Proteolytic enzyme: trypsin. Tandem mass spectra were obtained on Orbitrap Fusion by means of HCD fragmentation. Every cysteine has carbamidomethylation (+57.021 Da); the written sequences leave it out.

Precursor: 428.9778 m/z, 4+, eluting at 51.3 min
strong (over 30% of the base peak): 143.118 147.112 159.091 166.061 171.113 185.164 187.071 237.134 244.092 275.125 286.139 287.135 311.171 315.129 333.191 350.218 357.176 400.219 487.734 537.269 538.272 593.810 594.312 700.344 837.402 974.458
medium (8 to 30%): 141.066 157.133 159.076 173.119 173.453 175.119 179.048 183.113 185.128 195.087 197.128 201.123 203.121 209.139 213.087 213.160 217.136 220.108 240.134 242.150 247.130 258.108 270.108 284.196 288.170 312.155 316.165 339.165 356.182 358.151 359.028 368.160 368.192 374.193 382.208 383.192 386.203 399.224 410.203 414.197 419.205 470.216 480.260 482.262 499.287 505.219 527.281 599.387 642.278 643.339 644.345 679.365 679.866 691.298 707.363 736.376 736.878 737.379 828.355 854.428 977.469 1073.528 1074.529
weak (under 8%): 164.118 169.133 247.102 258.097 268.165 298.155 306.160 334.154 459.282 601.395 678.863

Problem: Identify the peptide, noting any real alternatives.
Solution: LGADAVIVHHGYFWK (confidence 0.99)

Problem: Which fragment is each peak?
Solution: y6 837.402, GAD internal 244.092, imm W 159.091, y7^2+ 487.734, GADA internal 315.129, y1 147.112, y5 700.344, y2 333.191, b4 357.176, y9^2+ isotope 594.312, DAV internal 286.139, b2 171.113, IVH internal 350.218, y9^2+ 593.810, y8^2+ 537.269, y7 974.458, a2 143.118, y3 480.260, HGYF internal 505.219, y6^2+ 419.205, b4-H2O 339.165, b3 242.150, y12^2+ 2nd isotope 737.379, HGY internal 358.151, y8 isotope 1074.529, b6 527.281, y8 1073.528, y10^2+ 643.339, DAVI internal 399.224, ADA internal 258.108, a6 499.287, y12^2+ isotope 736.878, AVI internal 284.196, b5-H2O 410.203, VHH internal 374.193, y12^2+ 736.376, y2-NH3 316.165, GYF internal 368.160, y11^2+ 678.863

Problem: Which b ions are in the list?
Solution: b2, b3, b4 and b6.

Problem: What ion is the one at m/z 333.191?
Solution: It is y2 at m/z 333.191: the last 2 residues (WK), charge 1+.